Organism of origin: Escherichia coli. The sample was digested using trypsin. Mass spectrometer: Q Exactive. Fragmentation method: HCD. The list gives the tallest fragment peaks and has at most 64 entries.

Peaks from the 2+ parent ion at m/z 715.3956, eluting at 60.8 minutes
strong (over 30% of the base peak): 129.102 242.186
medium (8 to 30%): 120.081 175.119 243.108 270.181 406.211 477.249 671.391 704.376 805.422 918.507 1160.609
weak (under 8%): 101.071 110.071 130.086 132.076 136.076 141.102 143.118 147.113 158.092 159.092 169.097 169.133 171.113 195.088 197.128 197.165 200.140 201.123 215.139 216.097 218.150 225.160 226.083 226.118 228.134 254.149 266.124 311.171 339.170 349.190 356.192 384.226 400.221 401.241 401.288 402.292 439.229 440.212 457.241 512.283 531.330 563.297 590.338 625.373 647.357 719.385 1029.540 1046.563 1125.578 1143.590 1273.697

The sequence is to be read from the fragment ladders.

The precursor, m/z 715.3956 with charge state 2+, has neutral mass 1428.777 Da.

From the C-terminus, the y series, with water plus one proton (19.018) as its origin:
y1 147.113: +128.095 = K
y2 218.150: +71.037 = A
y3 349.190: +131.040 = M
y4 406.211: +57.021 = G
y5 477.249: +71.038 = A
y6 590.338: +113.089 = L/I
y7 647.357: +57.019 = G
y8 704.376: +57.019 = G
y9 805.422: +101.046 = T
y10 918.507: +113.085 = L/I
y11 1046.563: +128.056 = Q
y12 1160.609: +114.046 = N
y13 1273.697: +113.088 = L/I
What remains between the final y ion and the whole peptide (MH+)? 156.09 = V with the terminal +57.02

Start at 1.007 (a proton) and follow the b series from the N-terminus:
b2 270.181: +269.174 = a gap that may be L/I + R (this step gives no order)
b3 384.226: +114.045 = N
b4 512.283: +128.057 = Q
b5 625.373: +113.090 = L/I

We match the spectrum to [Carbamidomethyl]-VINQLTGGLAGMAK, calculated mass 1428.776 Da. Telling L from I takes more than these masses.

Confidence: 85%
Peak assignments: 129.102 = a1, 242.186 = a2, 805.422 = y9, 270.181 = b2, 1160.609 = y12, 704.376 = y8, 243.108 = int NQ, 406.211 = y4, 918.507 = y10, 477.249 = y5, 356.192 = int INQ, 512.283 = b4, 218.150 = y2, 384.226 = b3, 147.113 = y1, 647.357 = y7, 228.134 = int IN, 197.128 = int LT-H2O, 130.086 = y1-NH3, 1029.540 = y11-NH3, 1143.590 = y12-NH3, 590.338 = y6, 349.190 = y3, 1046.563 = y11, 101.071 = imm. Q, 625.373 = b5, 201.123 = y2-NH3, 143.118 = int GL-CO, 457.241 = int NQLT, 171.113 = int GL, 216.097 = int TGG, 1273.697 = y13, 215.139 = int LT, 200.140 = y2-H2O, 400.221 = int QLTG